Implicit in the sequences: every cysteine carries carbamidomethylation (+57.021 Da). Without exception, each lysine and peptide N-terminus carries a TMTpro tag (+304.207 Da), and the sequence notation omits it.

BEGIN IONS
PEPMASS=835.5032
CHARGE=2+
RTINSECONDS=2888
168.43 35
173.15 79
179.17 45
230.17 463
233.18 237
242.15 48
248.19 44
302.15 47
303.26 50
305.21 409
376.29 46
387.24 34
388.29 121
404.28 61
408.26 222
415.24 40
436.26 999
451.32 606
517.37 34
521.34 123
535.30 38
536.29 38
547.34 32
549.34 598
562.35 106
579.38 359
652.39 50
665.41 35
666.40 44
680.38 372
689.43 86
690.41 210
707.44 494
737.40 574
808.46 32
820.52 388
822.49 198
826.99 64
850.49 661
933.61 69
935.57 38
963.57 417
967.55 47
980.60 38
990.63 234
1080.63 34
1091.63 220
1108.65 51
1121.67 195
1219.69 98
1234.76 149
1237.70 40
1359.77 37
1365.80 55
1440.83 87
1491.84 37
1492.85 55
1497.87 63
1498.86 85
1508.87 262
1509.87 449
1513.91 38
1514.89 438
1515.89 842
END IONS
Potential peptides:
* MIMGIIQQK 0.99
Modified residues: only the fixed ones
Molecular formula: C62[13C]14H134N14[15N]4O18S2
Theoretical neutral mass: 1668.9916 Da
Error: +0.1 ppm
Intensity explained: 66%
Backbone bonds with an ion: 8 of 8
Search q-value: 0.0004
Protein match: Protein transport protein Sec24D (SEC24D, O94855)
Location: 972-980
Protein's organism: Homo sapiens
Observed mass: 1668.992 Da
Order not fixed by the main ion series: none
Fragment matches: 242.15 internal IQ, 302.15 internal IMG, 305.21 intact tag, 408.26 a(1), 415.24 internal IMGI, 436.26 b(1), 451.32 y(1), 521.34 a(2), 549.34 b(2), 562.35 y(2)-17, 579.38 y(2), 652.39 a(3), 680.38 b(3), 689.43 y(3)-18, 690.41 y(3)-17, 707.44 y(3), 737.40 b(4), 820.52 y(4), 822.49 a(5), 826.99 precursor-17(2+), 850.49 b(5), 933.61 y(5), 935.57 a(6), 963.57 b(6), 990.63 y(6), 1091.63 b(7), 1121.67 y(7), 1219.69 b(8), 1234.76 y(8)

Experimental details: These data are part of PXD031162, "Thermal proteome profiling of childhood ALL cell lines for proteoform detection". Sample source (organism): Homo sapiens. Conditions of this sample: material: cells; health: childhood B cell precursor acute lymphoblastic leukemia; extract: soluble protein after heat treatment; fraction: 56. Protein digestion was performed with trypsin. MS instrument: Q Exactive HF | fragmentation: HCD.